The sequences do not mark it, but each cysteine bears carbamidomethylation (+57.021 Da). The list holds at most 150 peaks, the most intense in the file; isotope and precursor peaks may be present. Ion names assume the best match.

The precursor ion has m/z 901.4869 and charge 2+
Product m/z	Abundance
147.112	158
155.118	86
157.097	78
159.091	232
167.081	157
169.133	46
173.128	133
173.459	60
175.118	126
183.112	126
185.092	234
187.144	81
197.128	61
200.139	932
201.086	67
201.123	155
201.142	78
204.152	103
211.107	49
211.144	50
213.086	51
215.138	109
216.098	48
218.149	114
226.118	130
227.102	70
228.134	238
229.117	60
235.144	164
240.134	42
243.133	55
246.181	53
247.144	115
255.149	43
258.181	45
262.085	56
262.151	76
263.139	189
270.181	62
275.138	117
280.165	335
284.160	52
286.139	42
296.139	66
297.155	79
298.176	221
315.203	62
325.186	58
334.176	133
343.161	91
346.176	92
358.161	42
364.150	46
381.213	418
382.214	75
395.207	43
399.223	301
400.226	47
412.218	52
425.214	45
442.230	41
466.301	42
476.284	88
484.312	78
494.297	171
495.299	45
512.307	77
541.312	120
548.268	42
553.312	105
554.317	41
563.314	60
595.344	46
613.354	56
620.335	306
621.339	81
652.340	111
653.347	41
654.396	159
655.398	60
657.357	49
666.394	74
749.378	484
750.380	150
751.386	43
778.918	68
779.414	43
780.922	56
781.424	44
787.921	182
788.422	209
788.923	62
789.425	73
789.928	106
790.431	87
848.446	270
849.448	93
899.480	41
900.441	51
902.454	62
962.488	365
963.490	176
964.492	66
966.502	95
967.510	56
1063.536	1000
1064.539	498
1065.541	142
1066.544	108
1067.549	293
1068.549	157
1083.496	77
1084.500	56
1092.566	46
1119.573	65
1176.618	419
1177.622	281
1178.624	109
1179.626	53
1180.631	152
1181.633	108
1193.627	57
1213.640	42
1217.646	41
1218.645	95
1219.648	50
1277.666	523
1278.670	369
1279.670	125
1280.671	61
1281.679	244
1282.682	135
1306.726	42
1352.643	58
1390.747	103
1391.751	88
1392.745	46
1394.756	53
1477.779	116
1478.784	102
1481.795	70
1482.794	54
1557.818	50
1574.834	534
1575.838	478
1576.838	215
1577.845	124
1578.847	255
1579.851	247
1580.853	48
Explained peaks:
| m/z | ion |
|---|---|
| 175.12 | y1 +R |
| 262.15 | y2 +S |
| 476.28 | y4 +TL |
| 563.31 | y5 +S |
| 620.34 | y6 +G |
| 749.38 | y7 +E |
| 848.45 | y8 +V |
| 962.49 | y9 +N |
| 1063.54 | y10 +T |
| 1176.62 | y11 +I |
| 1277.67 | y12 +T |
| 1390.75 | y13 +L |
| 1477.78 | y14 +S |
| 1574.83 | y15 +P |
| 787.92 | y15(2+) |
| 228.13 | b2 +NI |
| 325.19 | b3 +P |
| 412.22 | b4 +S |
| 1557.82 | y15-NH3 |
| 778.92 | y15-H2O(2+) |
| 211.11 | b2-NH3 |
| 200.14 | a2 |
| 157.10 | internal PS-CO |
| 167.08 | internal PS-H2O |
| 173.13 | internal SL-CO |
| 183.11 | internal SL-H2O |
| 185.09 | internal PS |
| 187.14 | internal LT-CO |
| 197.13 | internal LT-H2O |
| 201.12 | internal SL |
| 211.14 | internal IP |
| 215.14 | internal LT |
| 216.10 | internal TN |
| 229.12 | internal VE |
| 280.17 | internal IPS-H2O |
| 286.14 | internal VEG |
| 298.18 | internal IPS |
| 343.16 | internal NVE |
| 399.22 | internal PSLT |
| 512.31 | internal PSLTI |
| 613.35 | internal PSLTIT |
| 201.14 | a2 iso1 |
| 400.23 | internal PSLT iso1 |
| 621.34 | y6 iso1 |
| 750.38 | y7 iso1 |
| 751.39 | y7 iso2 |
| 779.41 | y15-H2O(2+) iso1 |
| 788.42 | y15(2+) iso1 |
| 788.92 | y15(2+) iso2 |
| 789.43 | y15(2+) iso3 |
| 849.45 | y8 iso1 |
| 963.49 | y9 iso1 |
| 964.49 | y9 iso2 |
| 1064.54 | y10 iso1 |
| 1065.54 | y10 iso2 |
| 1066.54 | y10 iso3 |
| 1177.62 | y11 iso1 |
| 1178.62 | y11 iso2 |
| 1179.63 | y11 iso3 |
| 1278.67 | y12 iso1 |
| 1279.67 | y12 iso2 |
| 1280.67 | y12 iso3 |
| 1391.75 | y13 iso1 |
| 1392.75 | y13 iso2 |
| 1478.78 | y14 iso1 |
| 1575.84 | y15 iso1 |
| 1576.84 | y15 iso2 |
| 1577.85 | y15 iso3 |
First choice: NIPSLTITNVEGSTLSR
Conf.: confident
Alternatives: nothing close
Modified residues: none
Calculated mass: 1800.9581 Da
Backbone bonds with an ion: 14 of 16
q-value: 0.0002

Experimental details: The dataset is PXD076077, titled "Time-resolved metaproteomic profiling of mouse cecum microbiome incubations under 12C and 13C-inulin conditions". Cleaved with trypsin. Mass spectrometer: Orbitrap Fusion. Fragmentation method: HCD.